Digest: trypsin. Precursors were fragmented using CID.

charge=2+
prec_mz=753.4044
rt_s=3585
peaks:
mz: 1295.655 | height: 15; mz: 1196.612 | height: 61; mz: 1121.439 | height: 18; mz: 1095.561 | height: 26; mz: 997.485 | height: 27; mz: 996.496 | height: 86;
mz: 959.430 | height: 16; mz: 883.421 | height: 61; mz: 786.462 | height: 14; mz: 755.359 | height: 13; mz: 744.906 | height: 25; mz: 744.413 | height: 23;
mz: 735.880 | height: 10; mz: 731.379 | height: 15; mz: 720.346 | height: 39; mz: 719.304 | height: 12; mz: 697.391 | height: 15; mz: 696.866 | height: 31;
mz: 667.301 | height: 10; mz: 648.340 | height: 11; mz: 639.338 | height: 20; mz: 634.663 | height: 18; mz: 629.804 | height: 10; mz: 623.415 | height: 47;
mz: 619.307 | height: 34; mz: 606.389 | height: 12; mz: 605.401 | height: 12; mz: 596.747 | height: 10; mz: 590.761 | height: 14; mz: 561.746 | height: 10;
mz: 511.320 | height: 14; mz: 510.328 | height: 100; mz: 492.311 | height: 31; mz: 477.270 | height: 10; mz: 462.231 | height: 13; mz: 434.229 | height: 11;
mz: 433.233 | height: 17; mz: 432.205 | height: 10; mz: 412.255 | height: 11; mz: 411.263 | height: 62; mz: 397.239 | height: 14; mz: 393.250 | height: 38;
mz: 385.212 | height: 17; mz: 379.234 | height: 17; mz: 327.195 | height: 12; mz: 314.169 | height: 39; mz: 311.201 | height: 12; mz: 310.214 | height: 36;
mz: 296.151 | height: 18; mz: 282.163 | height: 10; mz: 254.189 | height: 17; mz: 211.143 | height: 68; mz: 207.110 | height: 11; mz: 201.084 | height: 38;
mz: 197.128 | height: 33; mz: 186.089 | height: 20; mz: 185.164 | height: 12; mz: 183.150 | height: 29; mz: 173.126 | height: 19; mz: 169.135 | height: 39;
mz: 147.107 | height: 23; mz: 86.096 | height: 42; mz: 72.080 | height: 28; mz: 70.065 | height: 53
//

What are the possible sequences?
LPVTVIYTGEGQTK, probability 90%

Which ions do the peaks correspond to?
70.065 is P immonium; 72.080 is V immonium; 86.096 is L/I immonium; 169.135 is internal-PV-CO; 183.150 is a2; 197.128 is internal-PV; 211.143 is b2; 310.214 is b3; 393.250 is b4-H2O; 411.263 is b4; 433.233 is y4; 477.270 is internal-TVIY; 492.311 is b5-H2O; 510.328 is b5; 605.401 is b6-H2O; 619.307 is y6; 623.415 is b6; 639.338 is y12-H2O(2+); 648.340 is y12(2+); 696.866 is y13(2+); 720.346 is y7; 744.413 is prec-H2O(2+); 744.906 is prec-NH3(2+); 786.462 is b7; 883.421 is y8; 996.496 is y9; 1095.561 is y10; 1196.612 is y11